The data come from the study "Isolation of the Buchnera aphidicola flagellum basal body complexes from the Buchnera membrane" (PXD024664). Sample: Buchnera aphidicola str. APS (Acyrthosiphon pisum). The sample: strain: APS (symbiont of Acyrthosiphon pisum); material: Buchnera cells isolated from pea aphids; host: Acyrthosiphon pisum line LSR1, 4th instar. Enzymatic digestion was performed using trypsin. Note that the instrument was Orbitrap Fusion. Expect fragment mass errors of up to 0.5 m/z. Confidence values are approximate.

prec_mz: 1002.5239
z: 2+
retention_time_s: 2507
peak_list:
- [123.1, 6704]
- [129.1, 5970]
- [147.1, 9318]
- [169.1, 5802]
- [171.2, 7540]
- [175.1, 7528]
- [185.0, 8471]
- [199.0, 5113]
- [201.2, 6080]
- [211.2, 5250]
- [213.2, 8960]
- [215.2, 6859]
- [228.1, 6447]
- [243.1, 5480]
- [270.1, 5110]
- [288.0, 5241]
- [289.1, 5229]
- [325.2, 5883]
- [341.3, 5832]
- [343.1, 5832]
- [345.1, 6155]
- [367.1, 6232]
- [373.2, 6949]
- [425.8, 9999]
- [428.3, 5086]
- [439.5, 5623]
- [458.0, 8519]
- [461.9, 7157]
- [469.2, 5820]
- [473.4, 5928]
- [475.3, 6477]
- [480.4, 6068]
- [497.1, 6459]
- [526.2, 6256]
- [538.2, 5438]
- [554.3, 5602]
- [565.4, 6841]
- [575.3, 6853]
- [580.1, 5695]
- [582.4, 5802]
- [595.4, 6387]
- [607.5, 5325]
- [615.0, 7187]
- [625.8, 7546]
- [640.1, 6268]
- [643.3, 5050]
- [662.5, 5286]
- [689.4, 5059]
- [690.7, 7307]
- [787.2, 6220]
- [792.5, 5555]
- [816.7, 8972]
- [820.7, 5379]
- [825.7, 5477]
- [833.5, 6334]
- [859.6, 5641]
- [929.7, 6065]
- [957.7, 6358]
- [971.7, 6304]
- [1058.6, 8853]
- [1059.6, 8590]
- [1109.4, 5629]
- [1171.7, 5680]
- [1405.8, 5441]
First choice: GADNQIYAIAQGNILVSEK 90%
PTMs: none; Elemental formula: C87H142N24O30; Theoretical neutral mass: 2003.0324 Da; Matched intensity: 15%; Backbone bonds with an ion: 7 of 18; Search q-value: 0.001; From protein: Flagellar P-ring protein (flgI, Q8K9K2); Position in protein: 133-151; Order taken from the database: G1-A2, D3-I6, Y7-A8, A10-Q11, G12-I14, L15-E18
Assignments:
b2 129.1
y1 147.1
b5-17 469.2
y5 575.3
b8 833.5
y8 859.6
y10 1058.6
y11 1171.7
y13 1405.8